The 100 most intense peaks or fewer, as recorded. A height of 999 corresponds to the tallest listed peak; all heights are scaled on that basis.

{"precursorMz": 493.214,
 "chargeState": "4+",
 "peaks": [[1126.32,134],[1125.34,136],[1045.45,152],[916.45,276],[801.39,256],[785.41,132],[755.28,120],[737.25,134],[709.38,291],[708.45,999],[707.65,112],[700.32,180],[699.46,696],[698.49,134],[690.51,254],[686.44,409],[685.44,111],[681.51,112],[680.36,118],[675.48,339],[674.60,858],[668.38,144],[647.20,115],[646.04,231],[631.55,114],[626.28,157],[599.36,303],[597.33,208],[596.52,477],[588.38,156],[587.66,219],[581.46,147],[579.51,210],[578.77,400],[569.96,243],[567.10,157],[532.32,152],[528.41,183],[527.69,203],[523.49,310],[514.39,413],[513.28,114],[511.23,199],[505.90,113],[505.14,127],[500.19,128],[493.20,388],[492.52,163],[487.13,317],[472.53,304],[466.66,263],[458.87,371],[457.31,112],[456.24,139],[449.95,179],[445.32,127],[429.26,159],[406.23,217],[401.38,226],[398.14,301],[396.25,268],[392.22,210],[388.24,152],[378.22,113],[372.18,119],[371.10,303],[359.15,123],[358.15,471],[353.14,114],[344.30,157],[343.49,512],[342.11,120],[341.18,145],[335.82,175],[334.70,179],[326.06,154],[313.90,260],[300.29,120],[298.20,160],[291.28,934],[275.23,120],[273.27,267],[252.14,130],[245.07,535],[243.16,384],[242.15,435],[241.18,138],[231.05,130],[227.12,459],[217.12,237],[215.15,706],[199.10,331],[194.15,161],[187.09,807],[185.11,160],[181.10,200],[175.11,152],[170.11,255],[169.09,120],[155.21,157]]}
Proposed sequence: IEDVGS(+79.97)DEEDDSGK(+8.01)DK(+8.01)K(+8.01) (prob. 99%)
Formula: C56[13C]18H121N14[15N]6O39P
Explained intensity: 29%
Backbone bonds with an ion: 9 of 16
Stretches of unproven order: I1-D3, V4-E8, G13-K14
Fragment annotation: 155.21: y1, 215.15: a2, 273.27: y2-H2O, 291.28: y2, 358.15: b3, 359.15: b3 M+1, 388.24: y3-H2O, 401.38: y7²⁺, 406.23: y3, 429.26: a4, 458.87: y8²⁺, 514.39: b5 or y9-H2O²⁺, 523.49: y9²⁺, 527.69: b9²⁺, 599.36: y5, 668.38: y6-H2O, 686.44: y6, 708.45: y13-H3PO4²⁺, 801.39: y7, 916.45: y8, 1045.45: y9

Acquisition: Material from Homo sapiens was analysed. What were the spectra measured on? Orbitrap Fusion. Fragment masses are of low resolution, good to about 0.5 m/z.